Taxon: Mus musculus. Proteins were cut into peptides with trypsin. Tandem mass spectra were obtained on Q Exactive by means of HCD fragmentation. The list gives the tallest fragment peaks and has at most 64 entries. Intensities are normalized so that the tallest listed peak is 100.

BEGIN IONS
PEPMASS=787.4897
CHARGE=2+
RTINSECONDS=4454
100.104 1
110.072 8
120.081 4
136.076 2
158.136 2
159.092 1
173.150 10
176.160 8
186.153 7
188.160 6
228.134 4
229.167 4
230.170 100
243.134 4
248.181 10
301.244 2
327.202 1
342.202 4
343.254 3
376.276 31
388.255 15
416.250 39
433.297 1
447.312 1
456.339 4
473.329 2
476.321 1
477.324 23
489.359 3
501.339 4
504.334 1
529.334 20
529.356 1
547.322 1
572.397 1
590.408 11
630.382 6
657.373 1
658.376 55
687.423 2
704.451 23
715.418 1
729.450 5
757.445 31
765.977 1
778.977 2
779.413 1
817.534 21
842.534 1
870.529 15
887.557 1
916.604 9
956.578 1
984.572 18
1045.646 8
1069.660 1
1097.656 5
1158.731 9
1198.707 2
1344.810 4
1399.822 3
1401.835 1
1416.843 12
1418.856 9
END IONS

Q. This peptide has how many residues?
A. The peptide has 9 residues.

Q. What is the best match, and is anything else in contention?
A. (+229.16)-WLEVINITK(+229.16) 0.99

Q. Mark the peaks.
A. 159.092 is imm W, 228.134 is IN internal, 230.170 is whole tag, 243.134 is LE internal, 327.202 is VIN internal, 342.202 is LEV internal, 376.276 is y(1)+, 388.255 is a(1)+, 416.250 is b(1)+, 477.324 is y(2)+, 501.339 is a(2)+, 529.334 is b(2)+, 572.397 is y(3)-H2O+, 590.408 is y(3)+, 630.382 is a(3)+, 658.376 is b(3)+, 687.423 is y(4)-NH3+, 704.451 is y(4)+, 729.450 is a(4)+, 757.445 is b(4)+, 778.977 is precursor-NH3++, 817.534 is y(5)+, 842.534 is a(5)+, 870.529 is b(5)+, 916.604 is y(6)+, 956.578 is a(6)+, 984.572 is b(6)+, 1045.646 is y(7)+, 1069.660 is a(7)+, 1097.656 is b(7)+, 1158.731 is y(8)+, 1198.707 is b(8)+

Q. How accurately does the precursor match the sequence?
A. Calculated m/z 787.4895 implies an error of +0.2 ppm.

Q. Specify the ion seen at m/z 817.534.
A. That's y(5)+ at m/z 817.534, in other words the last 5 residues (INITK), charge 1+.